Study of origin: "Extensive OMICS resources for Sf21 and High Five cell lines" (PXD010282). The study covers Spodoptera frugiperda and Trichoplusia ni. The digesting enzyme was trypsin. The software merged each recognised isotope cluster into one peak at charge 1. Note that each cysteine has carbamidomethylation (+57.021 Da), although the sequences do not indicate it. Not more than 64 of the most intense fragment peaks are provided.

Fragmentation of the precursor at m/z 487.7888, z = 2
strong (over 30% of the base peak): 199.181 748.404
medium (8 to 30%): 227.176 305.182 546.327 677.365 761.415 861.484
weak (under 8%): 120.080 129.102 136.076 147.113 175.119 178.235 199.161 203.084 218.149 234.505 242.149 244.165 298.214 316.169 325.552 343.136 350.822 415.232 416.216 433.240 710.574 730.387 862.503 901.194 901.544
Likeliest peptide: IIAMLQSAK (almost certain)
Calculated monoisotopic mass: 973.5630 Da | Matched intensity: 87% | Cleavages seen: 8 of 8 | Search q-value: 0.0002 | Source protein: N-acetyl-D-glucosamine kinase (LOC113495493, A0A7E5VPI1) | Measured neutral mass: 973.563 Da | Residues whose order the peaks leave open: none
Annotated peaks: 748.404 y7+ | 199.181 a2+ | 227.176 b2+ | 677.365 y6+ | 861.484 y8+ | 305.182 y3+ | 546.327 y5+ | 433.240 y4+ | 316.169 int. IAM | 416.216 y4-NH3+ | 203.084 int. AM | 218.149 y2+ | 415.232 y4-H2O+ | 129.102 y1-H2O+ | 242.149 int. LQ | 730.387 y7-H2O+ | 147.113 y1+ | 298.214 b3+